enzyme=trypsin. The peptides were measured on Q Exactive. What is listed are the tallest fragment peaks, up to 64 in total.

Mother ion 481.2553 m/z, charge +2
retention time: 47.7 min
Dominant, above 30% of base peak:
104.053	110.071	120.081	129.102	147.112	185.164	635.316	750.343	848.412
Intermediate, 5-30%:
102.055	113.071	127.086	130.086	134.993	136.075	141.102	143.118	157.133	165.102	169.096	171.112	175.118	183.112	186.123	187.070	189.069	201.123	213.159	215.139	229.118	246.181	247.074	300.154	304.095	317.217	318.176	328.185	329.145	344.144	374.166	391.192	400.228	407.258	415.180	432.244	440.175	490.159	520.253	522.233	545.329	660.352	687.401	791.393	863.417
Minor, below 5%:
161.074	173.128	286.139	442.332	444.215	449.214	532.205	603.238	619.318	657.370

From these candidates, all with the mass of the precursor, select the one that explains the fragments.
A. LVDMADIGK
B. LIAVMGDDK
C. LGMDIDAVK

The answer is C. Looking at matched b and y ions, we get 6 for A, 2 for B and 9 for C.

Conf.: 99%
Peaks accounted for:
848.412: y8
104.053: Imm-M
147.112: y1
129.102: y1-H2O
130.086: y1-NH3
432.244: y4
344.144: internal DID
143.118: a2
545.329: y5
660.352: y6
317.217: y3
171.112: b2
246.181: y2
415.180: internal DIDA
304.095: internal GMD
791.393: y7
300.154: internal IDA
286.139: internal DAV
Probable second peptide in the scan: VLDLMSER [z=2] - y1 175.118, b2 213.159, b3 328.185, y3 391.192, y4 522.233, y5 635.316, y6 750.343